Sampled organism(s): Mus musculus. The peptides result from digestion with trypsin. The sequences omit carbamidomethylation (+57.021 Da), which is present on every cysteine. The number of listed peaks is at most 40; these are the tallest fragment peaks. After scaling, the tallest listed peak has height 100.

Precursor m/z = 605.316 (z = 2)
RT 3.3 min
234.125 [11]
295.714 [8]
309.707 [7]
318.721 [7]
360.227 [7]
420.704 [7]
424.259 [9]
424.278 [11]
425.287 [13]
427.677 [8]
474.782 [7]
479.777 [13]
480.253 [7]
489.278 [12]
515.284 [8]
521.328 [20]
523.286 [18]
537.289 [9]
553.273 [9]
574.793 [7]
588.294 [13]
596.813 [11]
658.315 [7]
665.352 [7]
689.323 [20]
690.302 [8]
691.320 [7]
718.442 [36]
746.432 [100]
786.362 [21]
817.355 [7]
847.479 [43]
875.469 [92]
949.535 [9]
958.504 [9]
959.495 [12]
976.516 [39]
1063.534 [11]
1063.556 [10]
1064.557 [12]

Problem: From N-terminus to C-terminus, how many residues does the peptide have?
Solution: The peptide has 11 residues.

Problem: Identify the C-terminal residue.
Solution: Glutamine (Q)

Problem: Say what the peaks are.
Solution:
  689.32 y6
  786.36 y7 +P
  424.26 b4
  521.33 b5 +P
  746.43 b7 +PQ
  875.47 b8 +E
  976.52 b9 +T
  1063.56 b10 +S
  958.50 b9-H2O
  959.50 b9-NH3
  480.25 b9-NH3(2+)
  847.48 a8
  596.81 precursor-NH3(2+)
  1064.56 b10 iso1

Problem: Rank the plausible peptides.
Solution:
1. LRGPPPQETSQ | 99%

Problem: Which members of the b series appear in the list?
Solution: b4, b5, b7, b8, b9 and b10.

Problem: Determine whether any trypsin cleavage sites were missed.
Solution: 1 skipped, after R2.